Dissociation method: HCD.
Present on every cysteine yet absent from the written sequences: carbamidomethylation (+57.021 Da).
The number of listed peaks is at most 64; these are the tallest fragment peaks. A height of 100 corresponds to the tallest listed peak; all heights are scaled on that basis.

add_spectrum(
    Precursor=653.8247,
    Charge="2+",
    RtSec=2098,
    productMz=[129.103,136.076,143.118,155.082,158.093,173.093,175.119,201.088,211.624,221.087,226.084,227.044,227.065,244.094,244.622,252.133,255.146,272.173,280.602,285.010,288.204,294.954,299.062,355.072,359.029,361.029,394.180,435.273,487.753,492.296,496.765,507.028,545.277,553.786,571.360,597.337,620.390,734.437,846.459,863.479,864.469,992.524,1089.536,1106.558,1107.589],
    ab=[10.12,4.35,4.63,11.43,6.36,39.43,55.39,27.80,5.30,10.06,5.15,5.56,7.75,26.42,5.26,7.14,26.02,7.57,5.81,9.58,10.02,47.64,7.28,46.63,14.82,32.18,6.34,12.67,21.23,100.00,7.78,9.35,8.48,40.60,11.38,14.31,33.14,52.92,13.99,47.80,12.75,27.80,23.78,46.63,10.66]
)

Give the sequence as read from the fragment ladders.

Precursor (2+) at m/z 653.8247: neutral mass 1305.635 Da.

y ions read from the C-terminal end; the starting point is water plus a proton (19.018):
y1 175.119: +156.101 = R
y2 288.204: +113.085 = L/I
y3 435.273: +147.069 = F
y4 492.296: +57.023 = G
y5 620.390: +128.094 = K
y6 734.437: +114.047 = N
y7 863.479: +129.042 = E
y8 992.524: +129.045 = E
y9 1106.558: +114.034 = N
The last y ion falls 200.08 short of MH+, which corresponds to a mass that would fit A + E

Result: (200.08 Da)NEENKGFLR, incomplete where a mass is shown. Leu and Ile weigh the same, so both are written L.

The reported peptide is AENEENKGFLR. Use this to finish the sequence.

The gap of 200.08 is AE, calculated 200.080.
Its calculated mass is 1305.631 Da, and the precursor gives 1305.635.

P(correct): 0.99
Assignments: y1-NH3 (158.093), a2 (173.093), y1 (175.119), b2 (201.088), internal EN-H2O (226.084), internal EN (244.094), y2 (288.204), y3 (435.273), y4 (492.296), y8^2 (496.765), y9-NH3^2 (545.277), y9^2 (553.786), y5 (620.390), y6 (734.437), y7-NH3 (846.459), y7 (863.479), y8 (992.524), y9-NH3 (1089.536), y9 (1106.558)